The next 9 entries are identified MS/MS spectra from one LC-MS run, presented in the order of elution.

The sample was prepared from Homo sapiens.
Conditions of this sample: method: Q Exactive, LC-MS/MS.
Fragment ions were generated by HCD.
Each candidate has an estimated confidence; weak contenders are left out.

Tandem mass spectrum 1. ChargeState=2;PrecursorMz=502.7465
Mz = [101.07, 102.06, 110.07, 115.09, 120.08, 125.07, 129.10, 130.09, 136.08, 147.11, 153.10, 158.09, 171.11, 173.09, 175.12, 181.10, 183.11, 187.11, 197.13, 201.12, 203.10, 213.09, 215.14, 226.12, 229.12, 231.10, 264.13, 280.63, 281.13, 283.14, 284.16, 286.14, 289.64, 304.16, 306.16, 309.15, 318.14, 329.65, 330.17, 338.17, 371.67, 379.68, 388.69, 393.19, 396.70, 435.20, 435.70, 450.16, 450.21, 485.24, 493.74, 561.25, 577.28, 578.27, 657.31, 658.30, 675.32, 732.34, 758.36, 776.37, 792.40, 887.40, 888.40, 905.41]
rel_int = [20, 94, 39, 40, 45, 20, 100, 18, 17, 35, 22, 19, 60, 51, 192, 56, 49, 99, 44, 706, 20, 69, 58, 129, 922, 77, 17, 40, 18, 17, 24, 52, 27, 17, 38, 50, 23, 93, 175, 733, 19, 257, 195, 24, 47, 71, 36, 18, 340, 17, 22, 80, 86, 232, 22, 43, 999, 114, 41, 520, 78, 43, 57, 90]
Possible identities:
1) VETPQGSMR, probability 0.99
Monoisotopic mass: 1003.4757 Da; From protein: Dimethylglycine dehydrogenase, mitochondrial (DMGDH, Q9UI17); Location: 232-240; Precursor neutral mass: 1003.478 Da
Assigned peaks: y6 675.32, b2 229.12, y6^2+ 338.17, a2 201.12, y7 776.37, y4 450.21, y7-H2O^2+ 379.68, y5 578.27, y7^2+ 388.69, y1 175.12, b3 330.17, internal-PQ 226.12, imm E 102.06, y6-NH3^2+ 329.65, y8 905.41, y5-NH3 561.25, internal-ET 231.10, internal-ET-H2O 213.09, y8-H2O 887.40, y6-NH3 658.30, y7-H2O 758.36, y5-H2O^2+ 280.63, y2 306.16, y5^2+ 289.64, y3 393.19, y6-H2O 657.31, parent-H2O^2+ 493.74, internal-ET-CO 203.10, imm Q 101.07, y1-NH3 158.09, internal-PQG 283.14

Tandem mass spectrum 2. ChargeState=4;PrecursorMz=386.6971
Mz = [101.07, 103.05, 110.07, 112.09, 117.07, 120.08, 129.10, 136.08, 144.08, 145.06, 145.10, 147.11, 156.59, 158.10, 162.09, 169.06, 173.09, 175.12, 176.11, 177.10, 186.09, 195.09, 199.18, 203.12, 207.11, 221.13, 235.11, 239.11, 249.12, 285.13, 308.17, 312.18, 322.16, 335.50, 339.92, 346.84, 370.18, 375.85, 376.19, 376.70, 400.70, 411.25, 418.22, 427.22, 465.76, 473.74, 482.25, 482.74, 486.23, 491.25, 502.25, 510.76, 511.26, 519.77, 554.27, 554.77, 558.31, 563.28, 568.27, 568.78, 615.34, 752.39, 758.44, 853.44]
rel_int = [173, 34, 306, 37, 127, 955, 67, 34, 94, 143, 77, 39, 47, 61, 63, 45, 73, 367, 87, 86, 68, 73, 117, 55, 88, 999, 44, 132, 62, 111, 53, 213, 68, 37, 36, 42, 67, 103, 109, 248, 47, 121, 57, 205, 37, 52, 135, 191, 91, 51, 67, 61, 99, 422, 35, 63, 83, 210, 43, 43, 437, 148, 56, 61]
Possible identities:
1) [+42.0106]-KTFSGQTHGFVHR, probability 0.90
Monoisotopic mass: 1542.7692 Da; From protein: Carboxymethylenebutenolidase homolog (CMBL, Q96DG6); Location: 205-217; Precursor neutral mass: 1542.759 Da
Assigned peaks: internal-TF-CO 221.13, imm F 120.08, y5 615.34, y9^2+ 519.77, y1 175.12, imm H 110.07, y6^2+ 376.70, y2 312.18, b5 563.28, y7^2+ 427.22, y8-NH3^2+ 482.74, imm Q 101.07, y6 752.39, internal-SG 145.06, y8-H2O^2+ 482.25, internal-TH 239.11, internal-SG-CO 117.07, y3 411.25, y10^3+ iso1 376.19, y10^3+ 375.85, y9-NH3^2+ 511.26, internal-FS-CO 207.11, y4 558.31, internal-HG 195.09, internal-GQ 186.09, y10-NH3^2+ 554.77, internal-TF 249.12, y9-H2O^2+ 510.76, y7 853.44, y7-H2O^2+ 418.22, y5^2+ 308.17, y8^2+ 491.25, y2^2+ 156.59, internal-FS 235.11, y9^3+ 346.84, imm R-NH3 112.09, y10-H2O^2+ 554.27

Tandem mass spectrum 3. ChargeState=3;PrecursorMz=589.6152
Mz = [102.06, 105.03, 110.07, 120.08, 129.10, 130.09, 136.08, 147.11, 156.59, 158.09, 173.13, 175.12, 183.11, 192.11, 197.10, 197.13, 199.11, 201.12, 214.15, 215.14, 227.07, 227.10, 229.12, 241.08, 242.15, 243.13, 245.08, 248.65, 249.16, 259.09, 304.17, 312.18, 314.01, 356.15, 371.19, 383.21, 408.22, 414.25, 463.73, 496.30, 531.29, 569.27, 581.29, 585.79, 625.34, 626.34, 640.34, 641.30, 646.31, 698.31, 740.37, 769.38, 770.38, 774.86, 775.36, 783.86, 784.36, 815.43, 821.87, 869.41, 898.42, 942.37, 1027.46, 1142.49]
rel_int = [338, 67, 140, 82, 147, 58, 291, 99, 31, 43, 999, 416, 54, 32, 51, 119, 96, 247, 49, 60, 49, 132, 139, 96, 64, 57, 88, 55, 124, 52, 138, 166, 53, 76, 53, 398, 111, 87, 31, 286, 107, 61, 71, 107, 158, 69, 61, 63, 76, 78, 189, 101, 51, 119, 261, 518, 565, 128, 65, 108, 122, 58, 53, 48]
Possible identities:
1) SLGRPEEEEDELAHR, probability 0.99
Monoisotopic mass: 1765.8231 Da; From protein: Oxygen-dependent coproporphyrinogen-III oxidase, mitochondrial (CPOX, P36551); Location: 112-126; Precursor neutral mass: 1765.824 Da
Assigned peaks: a2 173.13, y13^2+ iso1 784.36, y13^2+ 783.86, y1 175.12, y3 383.21, imm E 102.06, y4 496.30, b2 201.12, y6 740.37, y2 312.18, y5 625.34, imm H 110.07, y5-H2O^2+ 304.17, internal-PE 227.10, b8 898.42, y13-H2O^2+ 774.86, y7 869.41, b7 769.38, internal-PE-CO 199.11, internal-EE-H2O 241.08, internal-ED 245.08, b4 414.25, internal-PEE 356.15, b6 640.34, internal-EL-CO 215.14, internal-EL 243.13, y4^2+ 248.65, b2-H2O 183.11, internal-EE 259.09, internal-ED-H2O 227.07, b10 1142.49, y1-NH3 158.09, y3^2+ 192.11, y2^2+ 156.59

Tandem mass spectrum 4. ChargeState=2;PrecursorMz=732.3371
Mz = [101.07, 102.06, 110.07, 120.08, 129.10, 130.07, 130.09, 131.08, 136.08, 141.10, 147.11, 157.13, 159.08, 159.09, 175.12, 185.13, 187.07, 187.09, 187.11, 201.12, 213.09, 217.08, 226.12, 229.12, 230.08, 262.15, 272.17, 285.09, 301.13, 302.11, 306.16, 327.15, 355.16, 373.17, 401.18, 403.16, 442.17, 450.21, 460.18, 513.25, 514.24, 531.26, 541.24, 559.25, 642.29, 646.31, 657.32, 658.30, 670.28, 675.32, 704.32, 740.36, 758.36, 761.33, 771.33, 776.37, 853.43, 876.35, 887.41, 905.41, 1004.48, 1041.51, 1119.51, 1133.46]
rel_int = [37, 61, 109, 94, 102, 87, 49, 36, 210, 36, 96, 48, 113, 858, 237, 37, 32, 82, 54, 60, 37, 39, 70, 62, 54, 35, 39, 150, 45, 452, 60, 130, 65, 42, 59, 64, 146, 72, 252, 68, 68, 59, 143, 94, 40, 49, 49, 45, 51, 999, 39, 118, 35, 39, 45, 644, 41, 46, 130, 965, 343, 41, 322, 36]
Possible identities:
1) GTWDVETPQGSMR, probability 0.99
Monoisotopic mass: 1462.6511 Da; From protein: Dimethylglycine dehydrogenase, mitochondrial (DMGDH, Q9UI17); Location: 228-240; Precursor neutral mass: 1462.660 Da
Assigned peaks: y6 675.32, y8 905.41, imm W 159.09, y7 776.37, internal-WD 302.11, y9 1004.48, y10 1119.51, b4 460.18, y1 175.12, b4-H2O 442.17, b5-H2O 541.24, y8-H2O 887.41, b3-H2O 327.15, b2 159.08, b5 559.25, y4 450.21, internal-PQ 226.12, internal-TWD 403.16, internal-VE 229.12, imm E 102.06, internal-VE-CO 201.12, y2 306.16, a5 531.26, b6-H2O 670.28, b7-H2O 771.33, y6-NH3 658.30, imm Q 101.07, a2 131.08, y7-H2O 758.36

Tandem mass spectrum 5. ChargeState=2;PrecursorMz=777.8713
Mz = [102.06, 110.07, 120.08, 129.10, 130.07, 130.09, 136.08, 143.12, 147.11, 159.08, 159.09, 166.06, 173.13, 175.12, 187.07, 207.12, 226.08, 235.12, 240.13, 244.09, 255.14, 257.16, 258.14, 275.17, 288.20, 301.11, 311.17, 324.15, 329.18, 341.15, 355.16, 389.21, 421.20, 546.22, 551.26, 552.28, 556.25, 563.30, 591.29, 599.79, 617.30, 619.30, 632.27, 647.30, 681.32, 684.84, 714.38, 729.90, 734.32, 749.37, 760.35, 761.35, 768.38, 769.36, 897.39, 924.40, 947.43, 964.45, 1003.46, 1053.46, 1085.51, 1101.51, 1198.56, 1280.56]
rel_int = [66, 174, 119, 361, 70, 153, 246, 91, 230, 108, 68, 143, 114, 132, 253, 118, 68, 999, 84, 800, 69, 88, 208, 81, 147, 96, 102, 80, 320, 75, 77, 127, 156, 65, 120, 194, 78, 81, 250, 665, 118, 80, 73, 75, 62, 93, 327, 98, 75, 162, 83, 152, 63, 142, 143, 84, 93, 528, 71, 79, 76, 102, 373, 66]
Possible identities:
1) GEGLPHWPEYNQK, probability 0.99
Monoisotopic mass: 1553.7263 Da; From protein: Liver carboxylesterase 1 (CES1, P23141); Location: 511-523; Precursor neutral mass: 1553.728 Da
Assigned peaks: internal-PH 235.12, b3 244.09, y9^2+ 599.79, y7 964.45, y9 1198.56, y1-H2O 129.10, b2 187.07, b6 591.29, imm Y 136.08, y1 147.11, y2-NH3 258.14, y4 552.28, imm H 110.07, internal-PHW 421.20, y1-NH3 130.09, y6-NH3 761.35, parent-NH3^2+ 769.36, y3 389.21, y8^2+ 551.26, internal-PH-CO 207.12, a2 159.08, y8 1101.51, y11^2+ 684.84, y7-NH3 947.43, y2-H2O 257.16, y2 275.17, a6 563.30, internal-HW 324.15, internal-PEYNQ 632.27, b9 1003.46, b3-H2O 226.08, imm W 159.09, b11 1280.56, imm E 102.06, y5 681.32

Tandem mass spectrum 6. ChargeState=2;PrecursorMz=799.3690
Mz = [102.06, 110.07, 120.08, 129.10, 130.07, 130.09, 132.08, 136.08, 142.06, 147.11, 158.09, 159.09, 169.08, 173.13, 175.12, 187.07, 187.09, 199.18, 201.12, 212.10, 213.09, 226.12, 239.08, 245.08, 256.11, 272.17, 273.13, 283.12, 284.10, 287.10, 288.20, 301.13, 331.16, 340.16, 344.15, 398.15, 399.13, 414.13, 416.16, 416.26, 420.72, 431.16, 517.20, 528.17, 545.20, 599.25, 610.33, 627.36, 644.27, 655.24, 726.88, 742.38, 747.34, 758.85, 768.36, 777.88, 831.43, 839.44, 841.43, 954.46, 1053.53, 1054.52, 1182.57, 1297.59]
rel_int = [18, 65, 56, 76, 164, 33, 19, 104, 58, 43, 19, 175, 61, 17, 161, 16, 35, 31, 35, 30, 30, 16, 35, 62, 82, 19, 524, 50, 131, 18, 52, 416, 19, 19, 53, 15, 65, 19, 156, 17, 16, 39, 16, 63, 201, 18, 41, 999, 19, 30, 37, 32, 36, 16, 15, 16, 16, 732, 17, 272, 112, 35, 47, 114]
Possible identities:
1) NWDEVDPDPNQLR, probability 0.99
Monoisotopic mass: 1596.7168 Da; From protein: Homogentisate 1,2-dioxygenase (HGD, Q93099); Location: 84-96; Precursor neutral mass: 1596.723 Da
Assigned peaks: y5 627.36, y7 839.44, a2 273.13, b2 301.13, y8 954.46, b4 545.20, imm W 159.09, y1 175.12, b3 416.16, b2-NH3 284.10, y11 1297.59, y9 1053.53, b3-NH3 399.13, b4-NH3 528.17, internal-DE 245.08, internal-DEV 344.15, y2 288.20, b2-H2O 283.12, y10 1182.57, y5-NH3 610.33, internal-WDE 431.16, y6 742.38, internal-PN 212.10, internal-DP 213.09, y1-NH3 158.09, b5 644.27, internal-PNQ 340.16, imm E 102.06, y3 416.26, a4 517.20, b3-H2O 398.15

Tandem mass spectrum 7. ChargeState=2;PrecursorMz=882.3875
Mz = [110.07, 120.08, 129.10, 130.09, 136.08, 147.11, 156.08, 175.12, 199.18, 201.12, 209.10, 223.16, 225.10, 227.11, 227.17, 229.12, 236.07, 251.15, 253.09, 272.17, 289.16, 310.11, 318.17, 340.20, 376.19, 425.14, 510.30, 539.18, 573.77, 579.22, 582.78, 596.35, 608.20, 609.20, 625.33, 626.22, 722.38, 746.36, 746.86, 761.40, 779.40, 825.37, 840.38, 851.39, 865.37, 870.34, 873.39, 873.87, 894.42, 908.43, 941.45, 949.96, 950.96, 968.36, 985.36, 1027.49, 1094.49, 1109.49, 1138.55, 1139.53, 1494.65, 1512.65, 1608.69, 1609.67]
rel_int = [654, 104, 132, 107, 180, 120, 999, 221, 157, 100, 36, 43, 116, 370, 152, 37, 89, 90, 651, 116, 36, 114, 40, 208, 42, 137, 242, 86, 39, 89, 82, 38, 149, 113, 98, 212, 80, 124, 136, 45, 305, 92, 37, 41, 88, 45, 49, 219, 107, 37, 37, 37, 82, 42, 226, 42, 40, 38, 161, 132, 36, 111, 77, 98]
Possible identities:
1) DHGDNSPFDGPN[+0.9840]GILAH, probability 0.99
Monoisotopic mass: 1762.7547 Da; From protein: Neutrophil collagenase (MMP8, P22894); Location: 166-182; Precursor neutral mass: 1762.760 Da
Assigned peaks: y1 156.08, imm H 110.07, b2 253.09, y2 227.11, y8 779.40, y5 510.30, b9 985.36, parent-NH3^2+ 873.87, b6 626.22, y3 340.20, y11 1138.55, internal-IL-CO 199.18, internal-IL 227.17, b6-H2O 608.20, b4 425.14, a2 225.10, b3 310.11, imm F 120.08, y6 625.33, b5 539.18, y7 722.38, b16 1608.69, b8 870.34, y2-H2O 209.10, y15-NH3 1494.65

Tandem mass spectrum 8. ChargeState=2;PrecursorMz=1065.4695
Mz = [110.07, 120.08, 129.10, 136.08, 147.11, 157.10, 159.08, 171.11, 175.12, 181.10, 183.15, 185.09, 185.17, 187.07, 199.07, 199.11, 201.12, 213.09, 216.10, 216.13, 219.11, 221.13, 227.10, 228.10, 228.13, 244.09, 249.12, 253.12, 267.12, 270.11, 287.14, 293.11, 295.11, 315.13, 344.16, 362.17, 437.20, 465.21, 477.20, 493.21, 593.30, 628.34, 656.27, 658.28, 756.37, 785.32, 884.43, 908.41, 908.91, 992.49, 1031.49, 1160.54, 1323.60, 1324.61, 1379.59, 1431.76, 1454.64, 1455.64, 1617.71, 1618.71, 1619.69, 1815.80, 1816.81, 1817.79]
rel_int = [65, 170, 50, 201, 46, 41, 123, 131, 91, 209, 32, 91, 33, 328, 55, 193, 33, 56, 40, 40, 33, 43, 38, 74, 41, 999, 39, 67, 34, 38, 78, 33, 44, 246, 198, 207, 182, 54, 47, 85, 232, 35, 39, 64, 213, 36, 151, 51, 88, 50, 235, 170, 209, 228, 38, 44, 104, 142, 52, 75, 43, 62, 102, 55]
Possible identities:
1) DAGAPTYMYEFQYRPSFS, probability 0.99
Monoisotopic mass: 2128.9200 Da; From protein: Liver carboxylesterase 1 (CES1, P23141); Location: 439-456; Precursor neutral mass: 2128.924 Da
Assigned peaks: b3 244.09, b2 187.07, b4 315.13, y8 1031.49, y5 593.30, y10 iso1 1324.61, y6 756.37, internal-PT-H2O 181.10, y10 1323.60, internal-PTY 362.17, imm Y 136.08, internal-PTY-H2O 344.16, internal-PT 199.11, y4 437.20, imm F 120.08, y9 1160.54, y7 884.43, y11 iso1 1455.64, internal-PT-CO 171.11, a2 159.08, y11 1454.64, y14 iso1 1816.81, internal-PS 185.09, y14^2+ iso1 908.91, internal-PTYM 493.21, a4 287.14, y12 iso1 1618.71, y2 253.12, b7-H2O 658.28, y14 1815.80, y12 1617.71, y14^2+ 908.41, internal-YM 295.11, internal-PS-CO 157.10, a3 216.10, internal-PTYMY 656.27, internal-PTYMYE 785.32, internal-YM-CO 267.12, internal-YE 293.11

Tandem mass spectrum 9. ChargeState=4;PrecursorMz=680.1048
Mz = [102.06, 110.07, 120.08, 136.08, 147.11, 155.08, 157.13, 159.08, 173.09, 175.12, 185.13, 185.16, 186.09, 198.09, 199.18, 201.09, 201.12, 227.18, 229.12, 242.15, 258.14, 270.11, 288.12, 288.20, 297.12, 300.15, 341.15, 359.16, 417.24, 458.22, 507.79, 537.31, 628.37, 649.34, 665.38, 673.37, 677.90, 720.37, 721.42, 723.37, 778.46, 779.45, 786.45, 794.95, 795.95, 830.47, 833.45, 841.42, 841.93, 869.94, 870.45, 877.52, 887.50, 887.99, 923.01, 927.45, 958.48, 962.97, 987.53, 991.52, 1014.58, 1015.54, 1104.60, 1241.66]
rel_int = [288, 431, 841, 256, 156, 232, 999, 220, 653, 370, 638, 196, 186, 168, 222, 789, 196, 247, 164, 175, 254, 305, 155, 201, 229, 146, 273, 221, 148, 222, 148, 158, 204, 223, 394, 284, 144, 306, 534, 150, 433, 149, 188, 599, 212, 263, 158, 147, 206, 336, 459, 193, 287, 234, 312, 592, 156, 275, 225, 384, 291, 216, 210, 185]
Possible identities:
1) AESAVAGSAEANAFSVLQHVLGAGPHVK, probability 0.99
Monoisotopic mass: 2716.3933 Da; From protein: Cytochrome b-c1 complex subunit 2, mitochondrial (UQCRC2, P22695); Location: 273-300; Precursor neutral mass: 2716.390 Da
Assigned peaks: imm F 120.08, b2 201.09, a2 173.09, y15^2+ 794.95, y14^2+ 721.42, y8 778.46, imm H 110.07, y7 665.38, y18^2+ 923.01, b3-H2O 270.11, y10 1014.58, imm E 102.06, y17^2+ 887.50, b4-H2O 341.15, y16^2+ 830.47, internal-SAV 258.14, internal-GP 155.08, y19^2+ 987.53, b5 458.22, b4 359.16, internal-SA 159.08, y12^2+ 628.37, y9 877.52, y15-NH3^2+ 786.45, internal-AN 186.09, internal-LQ 242.15, y5 537.31, y1 147.11, b3 288.12, y10^2+ 507.79, y13^2+ 677.90